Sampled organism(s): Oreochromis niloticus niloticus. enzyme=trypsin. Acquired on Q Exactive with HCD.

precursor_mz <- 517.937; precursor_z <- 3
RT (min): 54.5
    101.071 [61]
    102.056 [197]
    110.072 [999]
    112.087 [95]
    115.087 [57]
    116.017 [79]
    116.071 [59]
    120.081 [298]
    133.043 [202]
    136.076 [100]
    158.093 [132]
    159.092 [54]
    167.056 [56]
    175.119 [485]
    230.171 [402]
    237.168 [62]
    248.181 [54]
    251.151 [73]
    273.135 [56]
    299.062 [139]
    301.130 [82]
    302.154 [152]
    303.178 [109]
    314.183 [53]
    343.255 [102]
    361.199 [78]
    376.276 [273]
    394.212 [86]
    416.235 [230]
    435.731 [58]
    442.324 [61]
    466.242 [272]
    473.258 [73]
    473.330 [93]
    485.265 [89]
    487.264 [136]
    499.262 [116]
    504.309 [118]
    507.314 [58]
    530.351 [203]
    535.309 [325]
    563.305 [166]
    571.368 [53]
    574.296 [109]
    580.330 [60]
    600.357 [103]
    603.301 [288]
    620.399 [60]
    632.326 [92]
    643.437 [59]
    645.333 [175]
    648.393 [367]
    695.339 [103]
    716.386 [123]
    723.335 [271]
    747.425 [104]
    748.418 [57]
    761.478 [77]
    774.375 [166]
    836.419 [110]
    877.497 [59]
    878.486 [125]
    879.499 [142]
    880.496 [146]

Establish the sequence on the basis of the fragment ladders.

A neutral mass of 1550.789 Da follows from the precursor at m/z 517.937 with charge 3+.

Reading the y ions from the C-terminus, with water plus a proton (19.018) as the start:
y1 175.119: +156.101 = R
y? 303.178: +128.059 = a gap consistent with Q, or A + G
y? 466.242: +163.064 = Y
y? 603.301: +137.059 = H
y? 716.386: +113.085 = L/I
Final y -> MH+: 835.41 = a gap of unknown composition

b series, N-terminal residue first, counted from a proton (1.007):
b? 416.235: +415.228 = a gap consistent with W, or A + D, or E + G, after taking off the terminal +229.16
b? 563.305: +147.070 = F
b? 723.335: +160.030 = C(+57.02)
b? 836.419: +113.084 = L/I

The steps fix <gap 415.228>FC[+57.0215]LLHY<gap 128.059>R, where a mass stands for residues that they leave open. L is written for L/I.

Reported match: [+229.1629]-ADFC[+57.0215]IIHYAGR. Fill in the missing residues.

415.228 Da is [+229.1629]-AD, whose residues add up to 415.227.
128.059 Da is AG, whose residues add up to 128.059.
Total: 1550.787 Da calculated, 1550.789 Da from the precursor.

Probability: 0.99
Interpreted peaks: Imm-H 110.072; Imm-R-NH3 112.087; Imm-F 120.081; Imm-C(cam) 133.043; Imm-Y 136.076; y1-NH3 158.093; y1 175.119; cleaved tag 230.171; int. IH 251.151; int. HY-CO 273.135; int. HY 301.130; y5^2+ 302.154; y3 303.178; b2 416.235; y4 466.242; a3 535.309; b3 563.305; y5 603.301; a4 695.339; y6 716.386; b4 723.335; b5 836.419